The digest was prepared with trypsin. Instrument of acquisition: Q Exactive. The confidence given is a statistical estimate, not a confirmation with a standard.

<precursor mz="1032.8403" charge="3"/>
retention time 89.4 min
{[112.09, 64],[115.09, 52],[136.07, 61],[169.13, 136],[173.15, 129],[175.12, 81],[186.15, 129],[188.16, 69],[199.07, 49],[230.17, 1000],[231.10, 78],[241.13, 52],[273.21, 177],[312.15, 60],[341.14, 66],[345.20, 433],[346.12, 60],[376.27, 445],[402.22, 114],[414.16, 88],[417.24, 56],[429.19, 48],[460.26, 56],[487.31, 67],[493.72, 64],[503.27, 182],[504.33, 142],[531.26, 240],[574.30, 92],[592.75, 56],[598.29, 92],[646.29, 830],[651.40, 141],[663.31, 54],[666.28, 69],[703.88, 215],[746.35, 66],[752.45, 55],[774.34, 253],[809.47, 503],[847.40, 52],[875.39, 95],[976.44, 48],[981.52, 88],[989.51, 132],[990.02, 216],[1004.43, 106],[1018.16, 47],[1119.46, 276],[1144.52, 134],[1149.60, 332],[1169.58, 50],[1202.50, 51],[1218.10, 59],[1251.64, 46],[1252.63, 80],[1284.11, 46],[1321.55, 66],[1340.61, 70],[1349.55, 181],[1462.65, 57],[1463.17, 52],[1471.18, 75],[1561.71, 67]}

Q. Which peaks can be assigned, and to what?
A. 112.09 R-NH3 immonium | 230.17 intact tag | 231.10 TQ(+0.98) internal | 341.14 PAGD internal | 345.20 b1 | 346.12 TQ(+0.98)D internal | 376.27 y1 | 402.22 b2 | 487.31 y2-NH3 | 503.27 a3 | 504.33 y2 | 531.26 b3 | 646.29 b4 | 651.40 y3 | 703.88 y11(2+) | 746.35 a5 | 752.45 y4 | 774.34 b5 | 809.47 y5 | 847.40 a6 | 875.39 b6 | 976.44 a7 | 981.52 y7 | 989.51 y16(2+) | 990.02 y16(2+) M+1 | 1004.43 b7 | 1119.46 b8 | 1144.52 b19(2+) | 1149.60 y9 | 1202.50 b9-H2O | 1321.55 a10 | 1349.55 b10 | 1462.65 b11 | 1561.71 b12

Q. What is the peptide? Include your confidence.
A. (+229.16)-DGEDQTQ(+0.98)DTELVETRPAGDGTFQK(+229.16)
Match probability: 99%
Next best: n/a

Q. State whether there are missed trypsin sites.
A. No.

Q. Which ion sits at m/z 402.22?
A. m/z 402.22 is labelled b2, which refers to the first 2 residues (DG), charge 1+.